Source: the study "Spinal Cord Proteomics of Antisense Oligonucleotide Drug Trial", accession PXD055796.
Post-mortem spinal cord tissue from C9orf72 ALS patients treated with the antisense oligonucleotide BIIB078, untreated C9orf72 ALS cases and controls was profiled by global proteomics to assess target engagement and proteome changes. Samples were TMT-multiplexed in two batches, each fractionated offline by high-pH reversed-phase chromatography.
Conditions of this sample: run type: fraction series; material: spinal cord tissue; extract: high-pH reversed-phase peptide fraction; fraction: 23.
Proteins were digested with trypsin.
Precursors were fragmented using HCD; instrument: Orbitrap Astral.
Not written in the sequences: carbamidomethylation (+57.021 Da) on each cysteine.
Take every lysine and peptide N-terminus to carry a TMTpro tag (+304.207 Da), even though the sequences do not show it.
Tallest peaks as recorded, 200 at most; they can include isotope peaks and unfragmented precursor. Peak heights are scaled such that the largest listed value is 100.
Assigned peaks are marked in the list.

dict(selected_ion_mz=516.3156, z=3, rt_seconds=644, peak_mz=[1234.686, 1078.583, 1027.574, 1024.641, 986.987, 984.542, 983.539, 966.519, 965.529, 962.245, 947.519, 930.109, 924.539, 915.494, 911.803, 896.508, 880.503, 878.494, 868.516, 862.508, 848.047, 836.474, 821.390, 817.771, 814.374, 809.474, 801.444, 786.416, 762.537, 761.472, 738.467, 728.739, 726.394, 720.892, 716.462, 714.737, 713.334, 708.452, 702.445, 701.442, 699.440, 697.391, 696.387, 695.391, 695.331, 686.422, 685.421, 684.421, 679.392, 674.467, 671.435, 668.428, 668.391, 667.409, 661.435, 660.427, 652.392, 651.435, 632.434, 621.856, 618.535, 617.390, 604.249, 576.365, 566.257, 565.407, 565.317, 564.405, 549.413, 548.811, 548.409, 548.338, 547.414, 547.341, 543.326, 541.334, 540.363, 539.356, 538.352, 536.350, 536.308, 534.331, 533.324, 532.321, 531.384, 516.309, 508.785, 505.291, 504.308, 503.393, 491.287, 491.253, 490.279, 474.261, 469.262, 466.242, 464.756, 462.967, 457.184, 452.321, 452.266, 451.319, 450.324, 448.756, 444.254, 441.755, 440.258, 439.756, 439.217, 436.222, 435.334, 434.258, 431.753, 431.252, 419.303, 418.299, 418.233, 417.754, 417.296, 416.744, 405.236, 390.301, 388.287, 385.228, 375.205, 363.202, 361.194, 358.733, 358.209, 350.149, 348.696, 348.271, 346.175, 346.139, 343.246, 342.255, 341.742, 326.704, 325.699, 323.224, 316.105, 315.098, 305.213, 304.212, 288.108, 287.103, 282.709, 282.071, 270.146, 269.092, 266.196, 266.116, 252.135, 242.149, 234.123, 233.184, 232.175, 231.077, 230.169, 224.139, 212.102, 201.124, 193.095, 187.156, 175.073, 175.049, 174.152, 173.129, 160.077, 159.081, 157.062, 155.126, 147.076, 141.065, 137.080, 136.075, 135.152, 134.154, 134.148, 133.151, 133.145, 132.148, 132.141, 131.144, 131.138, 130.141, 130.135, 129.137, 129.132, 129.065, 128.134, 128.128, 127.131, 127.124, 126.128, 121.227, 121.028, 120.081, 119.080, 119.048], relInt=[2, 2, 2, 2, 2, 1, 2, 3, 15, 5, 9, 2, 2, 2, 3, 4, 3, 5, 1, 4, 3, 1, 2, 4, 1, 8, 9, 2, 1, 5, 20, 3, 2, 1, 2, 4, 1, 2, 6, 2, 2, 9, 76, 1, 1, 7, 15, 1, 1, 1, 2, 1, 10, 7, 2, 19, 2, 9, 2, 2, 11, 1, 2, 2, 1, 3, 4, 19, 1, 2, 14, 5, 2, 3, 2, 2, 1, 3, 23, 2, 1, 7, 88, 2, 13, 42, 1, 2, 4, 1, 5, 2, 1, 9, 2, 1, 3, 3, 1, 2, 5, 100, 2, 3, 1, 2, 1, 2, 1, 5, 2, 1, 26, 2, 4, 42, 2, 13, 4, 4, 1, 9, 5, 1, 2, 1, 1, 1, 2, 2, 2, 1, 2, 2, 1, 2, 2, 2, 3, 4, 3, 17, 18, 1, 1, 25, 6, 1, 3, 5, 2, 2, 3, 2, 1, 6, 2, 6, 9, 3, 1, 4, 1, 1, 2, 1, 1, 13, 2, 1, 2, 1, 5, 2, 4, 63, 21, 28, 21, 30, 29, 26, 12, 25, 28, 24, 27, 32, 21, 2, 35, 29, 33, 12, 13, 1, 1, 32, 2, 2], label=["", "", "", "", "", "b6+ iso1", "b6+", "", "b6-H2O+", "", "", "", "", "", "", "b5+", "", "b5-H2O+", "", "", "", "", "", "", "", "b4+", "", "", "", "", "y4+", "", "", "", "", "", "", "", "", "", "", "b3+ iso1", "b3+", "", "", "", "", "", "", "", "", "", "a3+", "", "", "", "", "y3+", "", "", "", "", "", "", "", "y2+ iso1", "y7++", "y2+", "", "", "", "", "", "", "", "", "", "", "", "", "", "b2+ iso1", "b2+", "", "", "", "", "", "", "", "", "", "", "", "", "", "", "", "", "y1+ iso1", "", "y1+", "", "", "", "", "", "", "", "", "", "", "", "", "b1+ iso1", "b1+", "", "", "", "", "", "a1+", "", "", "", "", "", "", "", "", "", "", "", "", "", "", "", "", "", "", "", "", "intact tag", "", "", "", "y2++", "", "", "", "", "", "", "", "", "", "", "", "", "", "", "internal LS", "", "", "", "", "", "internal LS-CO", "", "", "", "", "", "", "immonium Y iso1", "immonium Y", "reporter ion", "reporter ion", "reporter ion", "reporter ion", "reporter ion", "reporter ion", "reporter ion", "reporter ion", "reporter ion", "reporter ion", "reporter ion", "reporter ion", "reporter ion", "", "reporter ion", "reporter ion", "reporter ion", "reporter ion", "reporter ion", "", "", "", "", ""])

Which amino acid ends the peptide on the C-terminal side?
Lysine [K].

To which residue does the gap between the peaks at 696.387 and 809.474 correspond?
Delta = 113.087; match: leucine or isoleucine (L/I) (residue mass 113.084).

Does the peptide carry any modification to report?
Modifications to report: none.

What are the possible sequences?
LDYLSSLK
Estimated confidence: firm, 99%

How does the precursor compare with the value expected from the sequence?
m/z (calc) = 516.3161; error = -0.9 ppm.

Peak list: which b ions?
b1, b2, b3, b4, b5 and b6.

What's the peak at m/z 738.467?
The signal at m/z 738.467 corresponds to y4+, namely the last 4 residues (SSLK), charge 1+.

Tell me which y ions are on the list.
y1, y2, y3, y4 and y7.